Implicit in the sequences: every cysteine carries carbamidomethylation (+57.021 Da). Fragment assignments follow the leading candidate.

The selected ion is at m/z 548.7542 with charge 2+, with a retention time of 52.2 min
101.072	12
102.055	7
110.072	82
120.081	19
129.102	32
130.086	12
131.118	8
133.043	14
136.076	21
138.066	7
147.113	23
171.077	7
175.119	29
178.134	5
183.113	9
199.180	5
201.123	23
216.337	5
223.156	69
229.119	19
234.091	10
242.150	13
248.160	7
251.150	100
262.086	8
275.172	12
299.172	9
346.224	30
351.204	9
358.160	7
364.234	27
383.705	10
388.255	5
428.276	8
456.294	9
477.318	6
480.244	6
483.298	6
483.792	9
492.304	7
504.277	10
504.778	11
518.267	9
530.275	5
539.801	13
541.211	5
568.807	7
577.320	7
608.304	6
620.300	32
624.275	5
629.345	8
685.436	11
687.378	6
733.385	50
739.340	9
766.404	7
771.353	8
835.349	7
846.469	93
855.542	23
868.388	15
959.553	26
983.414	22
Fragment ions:
- 147.113: y1
- 351.204: y3
- 480.244: y4
- 608.304: y5
- 739.340: y6
- 868.388: y7
- 983.414: y8
- 229.119: b2
- 358.160: b3
- 129.102: y1-18
- 130.086: y1-17
- 201.123: a2
- 101.072: imm Q
- 102.055: imm E
- 120.081: imm F
Best hit: LDEMQEGFK
Confidence: 99%
Close rivals: none
PTMs: none; Formula: C47H73N11O17S; Monoisotopic mass: 1095.4907 Da; Error: +2.9 ppm; Protein's organism: Mus musculus; Order not fixed by the main ion series: G7-F8
Probable co-eluting peptide: HLIIGVSSDR, charge 2, m/z 548.81; its peaks: y1 175.119, b2 251.150, b3 364.234, b4 477.318, y6 620.300, y7 733.385, y8 846.469, y9 959.553

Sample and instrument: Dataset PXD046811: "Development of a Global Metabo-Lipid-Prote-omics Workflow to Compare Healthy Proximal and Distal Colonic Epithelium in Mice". Organism: Mus musculus. Sample conditions: genotype: wild type; health: healthy. Enzyme: trypsin. These are HCD spectra acquired on Q Exactive HF-X.